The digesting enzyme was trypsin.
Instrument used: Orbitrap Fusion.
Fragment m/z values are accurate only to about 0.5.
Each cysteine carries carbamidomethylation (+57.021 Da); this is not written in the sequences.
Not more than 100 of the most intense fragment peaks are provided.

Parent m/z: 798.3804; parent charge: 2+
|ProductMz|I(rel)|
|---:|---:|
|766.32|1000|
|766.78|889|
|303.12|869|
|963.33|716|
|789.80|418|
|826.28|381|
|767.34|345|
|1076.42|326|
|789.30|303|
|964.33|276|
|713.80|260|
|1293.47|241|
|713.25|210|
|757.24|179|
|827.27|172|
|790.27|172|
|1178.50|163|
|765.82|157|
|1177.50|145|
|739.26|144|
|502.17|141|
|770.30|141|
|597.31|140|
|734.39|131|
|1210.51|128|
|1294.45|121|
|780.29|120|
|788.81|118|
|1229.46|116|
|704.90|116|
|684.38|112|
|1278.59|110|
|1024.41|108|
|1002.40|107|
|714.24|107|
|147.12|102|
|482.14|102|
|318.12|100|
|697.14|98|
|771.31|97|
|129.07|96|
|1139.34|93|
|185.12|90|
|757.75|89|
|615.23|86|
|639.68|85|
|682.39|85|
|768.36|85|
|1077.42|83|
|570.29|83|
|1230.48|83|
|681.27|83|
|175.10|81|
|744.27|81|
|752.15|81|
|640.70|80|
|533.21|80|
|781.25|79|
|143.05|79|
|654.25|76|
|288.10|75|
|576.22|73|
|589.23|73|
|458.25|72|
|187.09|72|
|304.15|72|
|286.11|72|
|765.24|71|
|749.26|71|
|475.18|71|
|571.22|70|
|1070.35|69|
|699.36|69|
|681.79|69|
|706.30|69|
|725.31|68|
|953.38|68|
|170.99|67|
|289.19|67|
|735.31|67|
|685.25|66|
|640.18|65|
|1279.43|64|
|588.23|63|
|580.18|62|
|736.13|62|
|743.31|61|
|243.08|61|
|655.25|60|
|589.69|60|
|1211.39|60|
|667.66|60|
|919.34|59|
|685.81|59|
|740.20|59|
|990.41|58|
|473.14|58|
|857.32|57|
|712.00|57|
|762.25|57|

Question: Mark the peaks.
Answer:
y1 175.10
y2 303.12
y4 475.18
y5 576.22
y6 739.26
y7 826.28
y8 963.33
y8^2+ 482.14
y9 1076.42
y10 1177.50
y10^2+ 589.23
y11 1278.59
y11^2+ 639.68
y12^2+ 713.25
b2 170.99
b3 318.12
b7 770.30
b8 857.32
b11 1178.50
b12 1293.47
y2-NH3 286.11
b5-H2O 502.17
b6-H2O 615.23
b9-H2O 1002.40
a2 143.05
parent-H2O^2+ 789.30
y6 isotope 740.20
y7 isotope 827.27
y8 isotope 964.33
y9 isotope 1077.42
y11 isotope 1279.43
b12 isotope 1294.45

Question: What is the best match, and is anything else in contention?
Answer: GLM[+15.9949]TTIHSYTGDQR
Chance of being right: 0.99
Other contenders: none